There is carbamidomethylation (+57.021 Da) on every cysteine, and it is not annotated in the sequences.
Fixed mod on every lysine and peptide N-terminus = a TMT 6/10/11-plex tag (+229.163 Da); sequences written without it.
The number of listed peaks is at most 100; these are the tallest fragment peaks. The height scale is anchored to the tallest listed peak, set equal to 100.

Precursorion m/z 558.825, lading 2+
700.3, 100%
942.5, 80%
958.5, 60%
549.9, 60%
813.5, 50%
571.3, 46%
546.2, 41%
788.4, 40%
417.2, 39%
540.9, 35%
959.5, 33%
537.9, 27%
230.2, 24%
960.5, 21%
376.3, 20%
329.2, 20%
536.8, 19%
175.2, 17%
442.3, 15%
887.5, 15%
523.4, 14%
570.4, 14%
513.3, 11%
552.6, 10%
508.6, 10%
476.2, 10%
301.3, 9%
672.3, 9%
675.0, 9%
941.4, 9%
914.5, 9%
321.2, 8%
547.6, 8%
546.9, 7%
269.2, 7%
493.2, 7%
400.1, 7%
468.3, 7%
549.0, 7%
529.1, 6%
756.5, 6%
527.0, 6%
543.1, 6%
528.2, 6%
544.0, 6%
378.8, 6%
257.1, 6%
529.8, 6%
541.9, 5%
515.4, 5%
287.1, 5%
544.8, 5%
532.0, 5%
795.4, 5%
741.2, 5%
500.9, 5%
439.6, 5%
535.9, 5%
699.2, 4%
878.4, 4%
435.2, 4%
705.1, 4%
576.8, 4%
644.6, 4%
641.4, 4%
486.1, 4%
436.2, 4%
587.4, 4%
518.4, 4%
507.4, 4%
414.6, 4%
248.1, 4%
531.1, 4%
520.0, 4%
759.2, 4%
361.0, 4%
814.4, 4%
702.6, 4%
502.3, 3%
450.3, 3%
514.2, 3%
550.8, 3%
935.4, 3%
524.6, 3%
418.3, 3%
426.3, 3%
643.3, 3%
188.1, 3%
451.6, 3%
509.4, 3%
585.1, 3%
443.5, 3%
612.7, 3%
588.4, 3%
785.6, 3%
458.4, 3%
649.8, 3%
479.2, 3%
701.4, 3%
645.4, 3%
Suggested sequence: VLEEELR
Confidence in the match: 0.70
Lower-ranked matches: VLEELER, probability 0.15
The order of two neighbouring residues is in doubt.
Fragment matches, assuming the first: 700.3 [b4], 942.5 [b6], 549.9 [precursor-H2O++], 571.3 [b3], 546.2 [y4], 788.4 [y6], 417.2 [y3], 329.2 [b1], 175.2 [y1], 442.3 [b2], 301.3 [a1], 914.5 [a6], 528.2 [y4-H2O], 418.3 [y3 13C], 701.4 [b4 13C]

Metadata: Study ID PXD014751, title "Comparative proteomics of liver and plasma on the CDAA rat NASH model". Origin (species): Rattus norvegicus. Liver homogenised, or plasma depleted of six abundant proteins; SDS denaturation, TCEP/iodoacetamide, acetone precipitation, trypsin/LysC digest, TMT labelling, high-pH reversed-phase fractionation into 8 fractions; nanoLC C18 75 cm, Orbitrap Fusion Lumos SPS-MS3. Experimental condition: strain: Han Wistar (RjHan:WI); time: 12 weeks on diet; diet: CDAA and CSAA animals mixed in one TMT plex. Enzymatic digestion was performed using trypsin. The measurements used Orbitrap Fusion Lumos as the mass spectrometer and CID for fragmentation. MS2 resolution: low (0.5 m/z tolerance).